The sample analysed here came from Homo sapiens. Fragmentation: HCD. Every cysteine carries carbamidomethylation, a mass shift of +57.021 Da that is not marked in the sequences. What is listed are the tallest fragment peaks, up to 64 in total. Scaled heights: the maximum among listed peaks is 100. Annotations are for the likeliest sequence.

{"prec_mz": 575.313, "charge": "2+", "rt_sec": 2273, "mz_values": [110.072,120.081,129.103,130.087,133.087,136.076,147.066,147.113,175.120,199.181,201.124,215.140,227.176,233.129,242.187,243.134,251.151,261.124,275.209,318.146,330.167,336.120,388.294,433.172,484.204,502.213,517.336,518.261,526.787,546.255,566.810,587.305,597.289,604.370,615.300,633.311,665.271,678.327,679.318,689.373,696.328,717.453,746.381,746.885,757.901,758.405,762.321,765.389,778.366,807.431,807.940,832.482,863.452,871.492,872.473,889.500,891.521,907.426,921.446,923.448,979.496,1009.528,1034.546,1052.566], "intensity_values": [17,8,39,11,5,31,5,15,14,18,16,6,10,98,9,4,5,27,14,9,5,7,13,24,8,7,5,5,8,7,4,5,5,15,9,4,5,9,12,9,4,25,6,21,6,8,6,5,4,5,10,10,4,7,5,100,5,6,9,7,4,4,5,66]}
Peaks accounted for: 147.113 = y(1) +K, 275.209 = y(2) +K, 388.294 = y(3) +L, 517.336 = y(4) +E, 604.370 = y(5) +S, 717.453 = y(6) +I, 832.482 = y(7) +D, 889.500 = y(8) +G, 1052.566 = y(9) +Y, 526.787 = y(9)^2, 261.124 = b(2) +PY, 318.146 = b(3) +G, 433.172 = b(4) +D, 546.255 = b(5) +I, 129.103 = y(1)-H2O, 130.087 = y(1)-NH3, 871.492 = y(8)-H2O, 872.473 = y(8)-NH3, 1034.546 = y(9)-H2O, 233.129 = a(2), 518.261 = a(5), 201.124 = int IS, 215.140 = int EL-CO, 242.187 = int LK, 243.134 = int EL, 330.167 = int ISE, 336.120 = int YGD, 136.076 = immonium Y
Match: PYGDISELKK (0.99)
Formula: C52H84N12O17
Theoretical neutral mass: 1148.6077 Da
Explained intensity: 68%
Bonds covered: 9 of 9
Protein: N-acetylgalactosaminyltransferase 7 (GALNT7, Q86SF2)
Protein positions: 491-500
Species: Homo sapiens
Order taken from the database: none